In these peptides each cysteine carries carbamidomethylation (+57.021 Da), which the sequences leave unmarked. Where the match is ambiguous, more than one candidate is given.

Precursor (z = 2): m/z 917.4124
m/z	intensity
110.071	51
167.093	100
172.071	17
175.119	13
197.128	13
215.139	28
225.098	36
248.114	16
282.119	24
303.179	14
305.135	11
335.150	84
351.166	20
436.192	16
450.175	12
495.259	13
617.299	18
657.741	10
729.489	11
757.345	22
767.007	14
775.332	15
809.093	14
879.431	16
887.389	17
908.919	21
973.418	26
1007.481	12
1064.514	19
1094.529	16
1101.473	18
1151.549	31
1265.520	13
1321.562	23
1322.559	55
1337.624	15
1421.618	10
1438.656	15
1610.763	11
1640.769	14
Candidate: EIGNVGYQSEGHLDCR (high)
Modifications: only the fixed ones; Calculated monoisotopic mass: 1832.8112 Da; Error: -0.5 ppm; Matched intensity: 32%; Backbone bonds with an ion: 7 of 15; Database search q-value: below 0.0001; Organism: Mus musculus; Measured neutral mass: 1832.810 Da; Order not fixed by the main ion series: E1-V5, G6-Y7, S9-E10, G11-L13
Peak identities: 110.07: imm(H) | 175.12: y1 | 215.14: a2 | 335.15: y2 | 450.18: y3 | 495.26: b5-18 | 757.35: y6 | 973.42: y8 | 1101.47: y9 | 1321.56: y11

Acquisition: Taxon: Mus musculus. Experimental condition: material: keratinocytes; genotype: Cre-inducible TurboID-MAP3K1 transgenic. The digest was prepared with trypsin. Data were collected with HCD fragmentation on Orbitrap Eclipse.